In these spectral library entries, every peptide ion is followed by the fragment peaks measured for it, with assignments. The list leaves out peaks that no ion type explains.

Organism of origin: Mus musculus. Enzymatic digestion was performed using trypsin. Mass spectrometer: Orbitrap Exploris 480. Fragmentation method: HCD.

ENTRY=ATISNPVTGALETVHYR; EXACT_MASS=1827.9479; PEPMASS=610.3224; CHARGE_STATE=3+
#m/z (Th)|Relative intensity (%)|ion
110.071|14|imm H
145.097|21|a2
169.133|62|int PV-CO
173.092|24|b2
175.119|14|y1
187.144|25|int TI-CO
197.128|38|int PV
201.123|29|int IS
202.082|15|int SN
215.138|17|int TI
268.165|24|b3-H2O
298.176|14|int PVT
338.186|16|y2
355.198|15|b4-H2O
475.241|22|y3
573.798|16|y10^2
574.304|22|y4
671.859|26|y12^2
675.356|36|y5
804.400|36|y6
917.481|33|y7
988.519|17|y8
1045.542|55|y9
1146.589|100|y10
Match probability: 99%

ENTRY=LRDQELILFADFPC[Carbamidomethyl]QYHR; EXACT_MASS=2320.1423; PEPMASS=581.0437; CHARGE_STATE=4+
#m/z (Th)|Relative intensity (%)|ion
110.071|19|imm H
120.081|100|imm F
136.076|27|imm Y
175.119|18|y1
191.118|10|int FA-CO
219.113|9|int FA
233.165|17|int LF-CO
261.159|11|int LF
312.179|7|y2
334.140|25|int FAD
430.695|36|y6^2
475.241|7|y3
504.228|14|y7^2
513.277|7|b4
597.260|7|y9^2
603.300|9|y4
614.327|10|a5
642.320|46|b5
727.413|13|a6
755.404|54|b6
763.331|16|y5
840.495|14|a7
860.382|67|y6
868.489|31|b7
981.569|7|b8
1007.448|14|y7
1122.477|12|y8
1193.516|9|y9
Match probability: 99%